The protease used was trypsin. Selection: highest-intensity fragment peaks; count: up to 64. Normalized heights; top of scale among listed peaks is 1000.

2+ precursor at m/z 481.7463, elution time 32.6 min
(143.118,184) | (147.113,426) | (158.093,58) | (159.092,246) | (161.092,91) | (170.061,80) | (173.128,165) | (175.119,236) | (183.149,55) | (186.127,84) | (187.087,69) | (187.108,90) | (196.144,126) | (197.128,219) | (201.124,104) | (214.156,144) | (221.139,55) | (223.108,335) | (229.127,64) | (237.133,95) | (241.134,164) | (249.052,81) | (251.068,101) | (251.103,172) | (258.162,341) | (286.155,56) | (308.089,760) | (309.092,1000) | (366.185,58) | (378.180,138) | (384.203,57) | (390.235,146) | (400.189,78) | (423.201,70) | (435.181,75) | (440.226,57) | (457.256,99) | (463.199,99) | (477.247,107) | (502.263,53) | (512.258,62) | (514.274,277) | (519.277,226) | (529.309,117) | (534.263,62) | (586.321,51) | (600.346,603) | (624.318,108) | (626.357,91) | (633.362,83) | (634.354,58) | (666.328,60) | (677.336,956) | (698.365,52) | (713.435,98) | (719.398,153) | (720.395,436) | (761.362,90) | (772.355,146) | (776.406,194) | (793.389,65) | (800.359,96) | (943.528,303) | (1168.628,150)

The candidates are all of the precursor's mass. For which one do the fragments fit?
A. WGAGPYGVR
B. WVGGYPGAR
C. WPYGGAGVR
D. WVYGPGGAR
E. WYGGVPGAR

Option: D; peptide: WVYGPGGAR.

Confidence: 99%
Fragment ions: 175.119 y1, 457.256 y5, 229.127 y5^2, 514.274 y6, 677.336 y7, 776.406 y8, 286.155 b2, 158.093 y1-NH3, 440.226 y5-NH3, 258.162 a2, 159.092 imm W